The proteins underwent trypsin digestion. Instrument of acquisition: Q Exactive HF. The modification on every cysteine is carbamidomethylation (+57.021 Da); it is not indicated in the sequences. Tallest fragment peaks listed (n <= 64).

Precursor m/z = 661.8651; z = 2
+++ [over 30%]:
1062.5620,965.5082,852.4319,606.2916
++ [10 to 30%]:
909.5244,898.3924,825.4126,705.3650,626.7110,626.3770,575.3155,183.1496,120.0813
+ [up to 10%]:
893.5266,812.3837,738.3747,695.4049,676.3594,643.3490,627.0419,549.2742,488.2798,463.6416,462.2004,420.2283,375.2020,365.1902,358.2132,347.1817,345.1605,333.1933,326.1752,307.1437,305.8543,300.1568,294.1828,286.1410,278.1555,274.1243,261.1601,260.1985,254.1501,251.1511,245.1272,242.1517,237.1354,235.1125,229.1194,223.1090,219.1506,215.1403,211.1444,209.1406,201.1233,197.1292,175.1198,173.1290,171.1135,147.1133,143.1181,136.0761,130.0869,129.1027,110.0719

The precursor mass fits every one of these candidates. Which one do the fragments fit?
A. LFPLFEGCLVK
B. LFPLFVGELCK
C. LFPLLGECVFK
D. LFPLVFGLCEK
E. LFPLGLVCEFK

Best fit: B

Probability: 0.99
Fragment ions:
147.1133,y1
307.1437,y2
420.2283,y3
549.2742,y4
606.2916,y5
705.3650,y6
852.4319,y7
965.5082,y8
1062.5620,y9
261.1601,b2
358.2132,b3
129.1027,y1-H2O
130.0869,y1-NH3
183.1496,internal-PL-CO
211.1444,internal-PL
245.1272,internal-FP
274.1243,internal-LC
286.1410,internal-VGE
300.1568,internal-GEL
643.3490,internal-PLFVGE
120.0813,Imm-F
Probably co-isolated: HVQETTDSILSHFQSLSYSLAER (4+), giving y1 175.1198, b2 237.1354, y3 375.2020, y4 488.2798, y5 575.3155, y6 738.3747, y7 825.4126, b8 898.3924